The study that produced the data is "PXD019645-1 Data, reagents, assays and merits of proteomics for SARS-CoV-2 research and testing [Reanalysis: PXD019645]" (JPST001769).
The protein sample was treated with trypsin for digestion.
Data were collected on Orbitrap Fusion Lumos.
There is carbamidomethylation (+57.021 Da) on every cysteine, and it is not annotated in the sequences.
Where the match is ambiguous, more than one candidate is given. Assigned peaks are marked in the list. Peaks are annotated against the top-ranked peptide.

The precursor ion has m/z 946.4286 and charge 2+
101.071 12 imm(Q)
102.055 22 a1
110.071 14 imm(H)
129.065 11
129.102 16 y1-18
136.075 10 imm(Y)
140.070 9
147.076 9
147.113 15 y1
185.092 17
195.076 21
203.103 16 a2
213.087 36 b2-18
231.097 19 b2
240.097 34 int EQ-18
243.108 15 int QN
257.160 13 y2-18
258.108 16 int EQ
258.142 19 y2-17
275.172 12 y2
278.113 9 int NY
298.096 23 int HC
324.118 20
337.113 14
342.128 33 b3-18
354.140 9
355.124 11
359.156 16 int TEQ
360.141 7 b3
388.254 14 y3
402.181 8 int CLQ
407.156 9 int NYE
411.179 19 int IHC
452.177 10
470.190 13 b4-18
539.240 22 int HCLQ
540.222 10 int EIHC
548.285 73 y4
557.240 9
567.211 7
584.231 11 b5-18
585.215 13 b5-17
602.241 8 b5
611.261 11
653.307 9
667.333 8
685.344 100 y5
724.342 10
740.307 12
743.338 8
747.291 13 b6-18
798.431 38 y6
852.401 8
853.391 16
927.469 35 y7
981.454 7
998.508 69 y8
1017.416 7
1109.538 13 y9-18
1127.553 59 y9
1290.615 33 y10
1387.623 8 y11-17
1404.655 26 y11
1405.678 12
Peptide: ETEQNYEAEIHCLQK, secure, 99%
PTMs: only the fixed ones
Molecular formula: C79H122N22O30S
Calculated mass: 1890.8418 Da
Explained intensity: 79%
Bond coverage: 13 of 14